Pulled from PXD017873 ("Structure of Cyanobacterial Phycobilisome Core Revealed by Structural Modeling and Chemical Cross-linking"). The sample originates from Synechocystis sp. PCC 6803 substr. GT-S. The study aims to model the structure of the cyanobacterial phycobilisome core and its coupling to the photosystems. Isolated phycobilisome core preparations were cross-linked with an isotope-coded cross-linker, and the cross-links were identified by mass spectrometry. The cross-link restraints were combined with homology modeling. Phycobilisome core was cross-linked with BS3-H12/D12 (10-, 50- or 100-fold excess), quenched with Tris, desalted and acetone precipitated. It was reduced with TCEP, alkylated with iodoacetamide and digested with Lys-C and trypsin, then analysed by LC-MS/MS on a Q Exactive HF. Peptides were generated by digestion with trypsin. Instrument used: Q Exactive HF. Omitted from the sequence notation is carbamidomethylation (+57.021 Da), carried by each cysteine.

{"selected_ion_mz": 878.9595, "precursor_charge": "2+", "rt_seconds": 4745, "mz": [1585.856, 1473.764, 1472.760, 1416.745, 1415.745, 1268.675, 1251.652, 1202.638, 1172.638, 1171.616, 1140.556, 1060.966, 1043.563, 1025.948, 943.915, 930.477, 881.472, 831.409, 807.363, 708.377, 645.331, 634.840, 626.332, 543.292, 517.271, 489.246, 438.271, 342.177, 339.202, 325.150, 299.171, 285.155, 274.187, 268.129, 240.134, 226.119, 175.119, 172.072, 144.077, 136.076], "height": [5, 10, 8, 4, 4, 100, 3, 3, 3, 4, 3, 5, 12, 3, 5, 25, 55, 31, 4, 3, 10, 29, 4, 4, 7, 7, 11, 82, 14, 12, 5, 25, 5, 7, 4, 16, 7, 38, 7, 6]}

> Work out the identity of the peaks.
144.08: a1, 172.07: b1, 175.12: y1, 226.12: int PQ, 268.13: b2-NH3, 274.19: y2, 285.16: b2, 325.15: b3-NH3, 339.20: int PQI, 342.18: b3, 438.27: int PQIV, 489.25: b4, 517.27: y4, 626.33: y10-NH3^2, 634.84: y10^2, 645.33: y5, 708.38: y11^2, 831.41: y6, 930.48: y7, 1043.56: y8, 1171.62: y9, 1251.65: y10-NH3, 1268.68: y10, 1415.75: y11, 1416.75: y11+i, 1472.76: y12, 1473.76: y12+i, 1585.86: y13

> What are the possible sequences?
#1 (carb)-QLGFPQIVWQNEVR - 0.90

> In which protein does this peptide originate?
Phycobilisome rod-core linker polypeptide CpcG (cpcG, P73093), residues 188 to 201.